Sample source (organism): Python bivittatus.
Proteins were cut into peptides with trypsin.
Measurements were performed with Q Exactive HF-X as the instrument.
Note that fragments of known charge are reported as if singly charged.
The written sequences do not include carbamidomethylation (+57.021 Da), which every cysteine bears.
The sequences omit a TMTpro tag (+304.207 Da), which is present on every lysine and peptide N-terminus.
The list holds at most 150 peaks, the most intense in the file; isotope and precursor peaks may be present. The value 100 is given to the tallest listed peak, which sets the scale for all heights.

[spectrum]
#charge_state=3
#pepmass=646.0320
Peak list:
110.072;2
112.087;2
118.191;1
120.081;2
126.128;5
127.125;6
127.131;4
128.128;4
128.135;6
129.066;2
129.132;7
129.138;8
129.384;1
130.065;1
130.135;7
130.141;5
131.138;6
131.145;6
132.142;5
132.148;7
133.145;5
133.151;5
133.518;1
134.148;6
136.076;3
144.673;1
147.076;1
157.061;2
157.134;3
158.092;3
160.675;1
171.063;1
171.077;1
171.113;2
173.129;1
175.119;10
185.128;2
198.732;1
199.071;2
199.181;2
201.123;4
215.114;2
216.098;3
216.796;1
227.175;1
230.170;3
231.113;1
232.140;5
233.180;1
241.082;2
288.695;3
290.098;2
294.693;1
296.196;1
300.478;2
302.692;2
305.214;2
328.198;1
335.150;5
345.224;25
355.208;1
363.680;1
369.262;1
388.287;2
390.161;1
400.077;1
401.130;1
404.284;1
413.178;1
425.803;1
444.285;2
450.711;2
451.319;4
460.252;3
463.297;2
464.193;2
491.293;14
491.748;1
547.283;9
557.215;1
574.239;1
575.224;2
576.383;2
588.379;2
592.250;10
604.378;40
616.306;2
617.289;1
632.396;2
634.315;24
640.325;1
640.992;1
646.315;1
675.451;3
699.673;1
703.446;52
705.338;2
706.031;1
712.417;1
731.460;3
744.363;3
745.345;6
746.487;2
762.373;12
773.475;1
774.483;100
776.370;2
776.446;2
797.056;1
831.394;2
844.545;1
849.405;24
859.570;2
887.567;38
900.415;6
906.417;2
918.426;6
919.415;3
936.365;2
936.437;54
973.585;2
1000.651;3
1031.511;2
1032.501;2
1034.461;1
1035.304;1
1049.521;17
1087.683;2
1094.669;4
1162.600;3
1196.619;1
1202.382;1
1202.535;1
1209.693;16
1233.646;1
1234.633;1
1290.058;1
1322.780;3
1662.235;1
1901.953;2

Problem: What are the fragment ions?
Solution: b4 (774.48), y9 (936.44), b3 (703.45), b2 (604.38), b5 (887.57), y3 (345.22), y8 (849.41), y6 (634.32), y10 (1049.52), b1 (491.29), y7 (762.37), y1 (175.12), y5 (547.28), reporter (129.14), reporter (130.14), reporter (132.15), reporter (129.13), reporter (127.13), reporter (128.14), reporter (134.15), y7-NH3 (745.35), reporter (131.14), reporter (131.15), y9-H2O (918.43), reporter (133.15), reporter (126.13), reporter (133.15), y2 (232.14), reporter (130.14), reporter (132.14), reporter (128.13), reporter (127.13), internal-LS (201.12), internal-AL-CO (157.13), y11 (1162.60), internal-SQ (216.10), y4 (460.25), b6 (1000.65), y7-H2O (744.36), y9-NH3 (919.42), y1-NH3 (158.09), a3 (675.45), internal-AL (185.13), y10-H2O (1031.51), internal-VA (171.11), y8-H2O (831.39), a5 (859.57), internal-LL-CO (199.18), immonium R-NH3 (112.09), a2 (576.38), y2-NH3 (215.11), y6-H2O (616.31), tag ion (305.21), a1 (463.30), internal-SSD (290.10), a4 (746.49), y10-NH3 (1032.50), b7 (1087.68), y3-NH3 (328.20), internal-LS-CO (173.13), y12 (1233.65), internal-SSQS (390.16), y6-NH3 (617.29), internal-LL (227.18)

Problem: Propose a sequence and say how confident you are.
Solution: WLVALLSSQSSDLGR - 99%

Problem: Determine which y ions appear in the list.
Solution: y1, y2, y3, y4, y5, y6, y7, y8, y9, y10, y11 and y12.

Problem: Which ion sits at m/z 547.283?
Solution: The annotation at m/z 547.283 is y5, which stands for the last 5 residues (SDLGR), charge 1+.

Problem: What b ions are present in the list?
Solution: b1, b2, b3, b4, b5, b6 and b7.

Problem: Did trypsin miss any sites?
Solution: No site was missed.